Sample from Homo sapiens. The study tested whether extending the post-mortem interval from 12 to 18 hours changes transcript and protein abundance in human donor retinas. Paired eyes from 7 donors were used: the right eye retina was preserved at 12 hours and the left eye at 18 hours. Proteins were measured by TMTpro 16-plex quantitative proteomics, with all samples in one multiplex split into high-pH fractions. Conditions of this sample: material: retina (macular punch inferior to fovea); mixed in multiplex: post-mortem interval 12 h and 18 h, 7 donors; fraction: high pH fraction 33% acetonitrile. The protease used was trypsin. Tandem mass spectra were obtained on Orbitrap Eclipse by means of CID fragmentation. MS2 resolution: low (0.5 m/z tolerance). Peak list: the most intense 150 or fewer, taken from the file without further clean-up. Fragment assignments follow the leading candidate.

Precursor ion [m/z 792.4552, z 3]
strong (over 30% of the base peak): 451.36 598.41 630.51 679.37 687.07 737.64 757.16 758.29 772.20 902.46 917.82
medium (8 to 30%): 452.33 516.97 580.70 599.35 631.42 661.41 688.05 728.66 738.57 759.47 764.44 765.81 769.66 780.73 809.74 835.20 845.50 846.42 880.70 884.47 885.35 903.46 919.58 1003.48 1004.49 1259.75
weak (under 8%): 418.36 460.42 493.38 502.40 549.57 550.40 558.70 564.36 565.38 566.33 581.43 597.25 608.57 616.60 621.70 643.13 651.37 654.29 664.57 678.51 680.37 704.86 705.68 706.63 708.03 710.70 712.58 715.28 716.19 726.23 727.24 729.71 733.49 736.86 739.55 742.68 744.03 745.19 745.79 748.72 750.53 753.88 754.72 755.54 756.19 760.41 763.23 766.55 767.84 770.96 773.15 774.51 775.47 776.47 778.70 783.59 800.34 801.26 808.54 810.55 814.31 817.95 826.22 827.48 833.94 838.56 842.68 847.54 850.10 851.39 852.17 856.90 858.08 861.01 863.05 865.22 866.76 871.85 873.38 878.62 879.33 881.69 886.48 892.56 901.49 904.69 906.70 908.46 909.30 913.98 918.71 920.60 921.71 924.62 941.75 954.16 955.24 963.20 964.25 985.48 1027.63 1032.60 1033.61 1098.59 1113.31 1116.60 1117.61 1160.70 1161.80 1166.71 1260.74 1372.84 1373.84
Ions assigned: 451.36 is y(1) +K[TMTpro], 598.41 is y(2) +F, 845.50 is y(4) +SC[Carbamidomethyl], 902.46 is y(5) +G, 1003.48 is y(6) +T, 1116.60 is y(7) +L, 919.58 is b(6), 1032.60 is b(7) +L, 516.97 is b(7)^2, 1160.70 is b(8) +Q, 580.70 is b(8)^2, 1259.75 is b(9) +V, 630.51 is b(9)^2, 1372.84 is b(10) +L, 687.07 is b(10)^2, 737.64 is b(11)^2 +T, 765.81 is b(12)^2 +G, 809.74 is b(13)^2 +S, 884.47 is y(5)-H2O, 757.16 is b(12)-H2O^2, 880.70 is b(14)-H2O^2, 728.66 is b(11)-H2O^2 or y(10)^2, 452.33 is y(1) 13C, 599.35 is y(2) 13C, 846.42 is y(4) 13C, 903.46 is y(5) 13C, 920.60 is b(6) 13C, 1004.49 is y(6) 13C, 1033.61 is b(7) 13C, 1161.80 is b(8) 13C, 1260.74 is b(9) 13C, 1373.84 is b(10) 13C
Putative peptide: [TMTpro]-VLSSVELQVLTGSC[Carbamidomethyl]FK[TMTpro] - 0.99
Formula: C94[13C]14H181N21[15N]4O31S
Explained intensity: 51%
Bonds covered: 10 of 15
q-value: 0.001
Protein match: Active breakpoint cluster region-related protein (ABR, Q12979)